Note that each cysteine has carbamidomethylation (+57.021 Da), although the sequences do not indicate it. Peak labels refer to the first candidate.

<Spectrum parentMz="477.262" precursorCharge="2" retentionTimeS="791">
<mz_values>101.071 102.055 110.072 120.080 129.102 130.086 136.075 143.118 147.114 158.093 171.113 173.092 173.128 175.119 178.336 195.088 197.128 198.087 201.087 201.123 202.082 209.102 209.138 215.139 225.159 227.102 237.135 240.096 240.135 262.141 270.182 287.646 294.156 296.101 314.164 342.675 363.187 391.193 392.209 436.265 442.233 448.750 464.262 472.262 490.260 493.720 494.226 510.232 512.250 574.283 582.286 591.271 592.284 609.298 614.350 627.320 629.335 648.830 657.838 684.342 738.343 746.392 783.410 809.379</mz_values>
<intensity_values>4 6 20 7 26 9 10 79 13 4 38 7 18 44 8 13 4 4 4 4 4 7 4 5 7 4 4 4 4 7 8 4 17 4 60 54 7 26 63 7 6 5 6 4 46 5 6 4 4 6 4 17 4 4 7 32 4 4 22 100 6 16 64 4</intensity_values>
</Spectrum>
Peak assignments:
- 175.119: y1
- 391.193: y3
- 490.260: y4
- 627.320: y5
- 314.164: y5++
- 684.342: y6
- 342.675: y6++
- 783.410: y7
- 392.209: y7++
- 448.750: y8++
- 171.113: b2
- 270.182: b3
- 464.262: b5
- 158.093: y1-NH3
- 143.118: a2
- 436.265: a5
- 173.128: internal VT-CO
- 195.088: internal GH
- 201.123: internal VT
- 209.138: internal HV-CO
- 237.135: internal HV
- 294.156: internal VGH
- 110.072: imm. H
Candidate sequences:
#1 GIVGHVTDR, 0.99
Intensity explained: 72%
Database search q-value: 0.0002
Source protein: Spermidine/putrescine import ATP-binding protein PotA (potA, Q9KS33)
Species: Vibrio cholerae
Neutral mass: 952.509 Da

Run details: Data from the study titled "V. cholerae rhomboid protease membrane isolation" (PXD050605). The sample was prepared from Vibrio cholerae O1 biovar El Tor str. N16961. Cells lysed by French Press, membranes pelleted by ultracentrifugation, SDS-PAGE gel cut into 10 bands, in-gel trypsin digestion, nanoLC-MS/MS on Orbitrap Fusion Lumos, data-dependent acquisition. The sample: strain: N16961; material: membrane fraction; fraction: gel band 10. The sample was digested using trypsin. For these measurements the instrument was Orbitrap Fusion Lumos.